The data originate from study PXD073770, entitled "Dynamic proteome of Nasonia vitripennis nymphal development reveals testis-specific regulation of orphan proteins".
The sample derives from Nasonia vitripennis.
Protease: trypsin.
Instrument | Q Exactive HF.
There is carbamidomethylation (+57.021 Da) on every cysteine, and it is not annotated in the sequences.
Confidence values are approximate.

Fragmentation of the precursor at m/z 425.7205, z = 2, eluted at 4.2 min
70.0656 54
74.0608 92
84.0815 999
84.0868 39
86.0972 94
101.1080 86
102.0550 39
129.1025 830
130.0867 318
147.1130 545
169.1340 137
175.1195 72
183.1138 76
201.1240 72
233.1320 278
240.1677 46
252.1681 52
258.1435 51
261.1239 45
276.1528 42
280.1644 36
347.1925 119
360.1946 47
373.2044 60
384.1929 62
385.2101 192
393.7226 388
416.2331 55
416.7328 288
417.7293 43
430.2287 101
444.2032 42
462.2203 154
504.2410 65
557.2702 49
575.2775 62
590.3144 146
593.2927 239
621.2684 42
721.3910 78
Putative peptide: M(ox)IKDAEK
Conf.: confident, 99%
Modified residues: oxidation on M1
Calculated monoisotopic mass: 849.4266 Da
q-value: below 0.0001
Source protein: Delta-aminolevulinic acid dehydratase (100120866, A0A7M7G5S9)
Protein positions: 847-853
Species: Nasonia vitripennis
Order not shown by the fragments: M1-I2
Peak assignments:
imm. K-NH3	84.0815
imm. L/I	86.0972
imm. K	101.1080
imm. E	102.0550
y(1)-H2O	129.1025
y(1)-NH3	130.0867
y(1)	147.1130
a(2)	233.1320
y(2)-H2O	258.1435
b(2)	261.1239
y(2)	276.1528
y(3)	347.1925
precursor-CH4SO(2+)	393.7226
y(4)-H2O	444.2032
y(4)	462.2203
b(4)	504.2410
b(5)-H2O	557.2702
b(5)	575.2775
y(5)	590.3144